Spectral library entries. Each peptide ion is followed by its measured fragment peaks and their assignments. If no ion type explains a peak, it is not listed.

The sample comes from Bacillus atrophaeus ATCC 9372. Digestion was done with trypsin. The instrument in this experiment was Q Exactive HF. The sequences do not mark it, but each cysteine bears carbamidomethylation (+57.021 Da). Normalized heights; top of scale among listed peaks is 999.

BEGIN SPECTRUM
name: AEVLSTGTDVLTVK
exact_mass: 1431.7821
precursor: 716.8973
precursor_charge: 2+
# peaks
102.055 : 98 (imm(E))
129.102 : 316 (y1-H2O)
130.086 : 77 (y1-NH3)
147.113 : 170 (y1)
173.092 : 237 (a2)
183.111 : 47 (int. LS-H2O)
185.164 : 151 (int. VL-CO)
201.087 : 999 (b2)
201.123 : 110 (int. LS)
213.159 : 96 (int. VL)
272.160 : 69 (a3)
300.155 : 732 (b3)
347.228 : 182 (y3)
413.238 : 66 (b4)
458.262 : 72 (y9-H2O(2+))
460.312 : 160 (y4)
559.376 : 74 (y5)
832.477 : 278 (y8)
1002.549 : 99 (y10-H2O)
1020.551 : 625 (y10)
1133.637 : 278 (y11)
1232.694 : 95 (y12)
END SPECTRUM
Estimated confidence: almost certain

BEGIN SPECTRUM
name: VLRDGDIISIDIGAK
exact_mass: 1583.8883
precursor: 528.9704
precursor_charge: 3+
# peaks
129.102 : 183 (y1-H2O)
130.086 : 52 (y1-NH3)
147.112 : 148 (y1)
185.165 : 111 (a2)
201.123 : 103 (y2-NH3)
213.160 : 82 (b2)
218.149 : 48 (y2)
229.118 : 33 (int. DI)
275.170 : 182 (y3)
286.139 : 25 (int. GDI)
316.150 : 99 (int. SID)
328.669 : 29 (b6(2+))
388.254 : 173 (y4)
503.281 : 248 (y5)
616.366 : 148 (y6)
656.335 : 999 (b6)
703.398 : 761 (y7)
769.419 : 748 (b7)
816.476 : 111 (y8)
882.498 : 72 (b8)
951.530 : 37 (b9-H2O)
END SPECTRUM
Estimated confidence: almost certain

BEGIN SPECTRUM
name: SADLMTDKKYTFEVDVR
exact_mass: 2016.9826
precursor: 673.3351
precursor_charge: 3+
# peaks
159.076 : 217 (b2)
175.118 : 122 (y1)
201.123 : 112 (int. DL-CO)
229.118 : 72 (int. DL)
244.128 : 62 (int. DK)
257.160 : 36 (y2-NH3)
274.103 : 536 (b3)
274.187 : 999 (y2)
345.178 : 46 (int. TDK)
359.192 : 95 (a4)
387.186 : 117 (b4)
389.215 : 30 (y3)
473.271 : 35 (int. TDKK)
476.217 : 43 (int. MTDK)
488.281 : 68 (y4)
578.803 : 38 (y9(2+))
582.303 : 32 (y14(3+))
617.324 : 132 (y5)
642.849 : 91 (y10(2+))
667.331 : 39 (p-H2O(3+))
700.362 : 30 (y11(2+))
700.864 : 31 (y11(2+) iso1)
742.377 : 28 (y12-NH3(2+))
750.887 : 139 (y12(2+))
764.390 : 199 (y6)
816.407 : 190 (y13(2+))
865.440 : 201 (y7)
921.956 : 62 (y15-NH3(2+))
930.464 : 168 (y15(2+))
1028.507 : 289 (y8)
1156.601 : 155 (y9)
END SPECTRUM
Estimated confidence: almost certain

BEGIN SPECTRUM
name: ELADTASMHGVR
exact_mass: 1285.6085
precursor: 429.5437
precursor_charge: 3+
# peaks
102.055 : 121 (a1)
104.053 : 71 (imm(M))
110.072 : 161 (imm(H))
112.088 : 46 (imm(R-NH3))
141.066 : 323 (int. AS-H2O)
145.097 : 184 (int. TA-CO)
159.076 : 182 (int. AS)
173.092 : 137 (int. TA)
175.119 : 192 (y1)
187.071 : 249 (int. AD)
189.087 : 174 (int. DT-CO)
199.071 : 191 (int. DT-H2O)
215.139 : 814 (a2)
217.081 : 177 (int. DT)
225.123 : 214 (b2-H2O)
234.637 : 275 (y4(2+))
242.113 : 95 (int. TAS-H2O)
243.134 : 90 (b2)
260.123 : 64 (int. TAS)
270.107 : 302 (int. ADT-H2O)
274.187 : 45 (y2)
288.119 : 205 (int. ADT)
300.158 : 122 (y5(2+))
331.208 : 456 (y3)
343.674 : 341 (y6(2+))
379.192 : 470 (y7(2+))
420.710 : 258 (y8-H2O(2+))
451.239 : 58 (y4-NH3)
468.268 : 678 (y4)
478.224 : 364 (y9-H2O(2+))
487.229 : 320 (y9(2+))
512.232 : 49 (b5-H2O)
513.742 : 143 (y10-H2O(2+))
522.745 : 204 (y10(2+))
599.309 : 388 (y5)
686.340 : 999 (y6)
757.375 : 518 (y7)
858.428 : 149 (y8)
END SPECTRUM
Estimated confidence: almost certain

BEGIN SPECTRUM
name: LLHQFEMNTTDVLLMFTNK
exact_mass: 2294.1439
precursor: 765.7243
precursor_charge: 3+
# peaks
199.180 : 572 (a2)
227.176 : 225 (b2)
261.156 : 336 (y2)
328.187 : 347 (int. DVL)
362.202 : 424 (y3)
364.236 : 175 (b3)
509.272 : 503 (y4)
640.310 : 802 (y5)
656.799 : 337 (b11-H2O(2+))
665.807 : 223 (b11(2+))
753.393 : 999 (y6)
768.398 : 472 (b6)
866.483 : 676 (y7)
899.440 : 373 (b7)
965.541 : 283 (y8)
1013.493 : 377 (b8)
1080.567 : 330 (y9)
1181.608 : 193 (y10)
1330.604 : 239 (b11)
END SPECTRUM
Estimated confidence: almost certain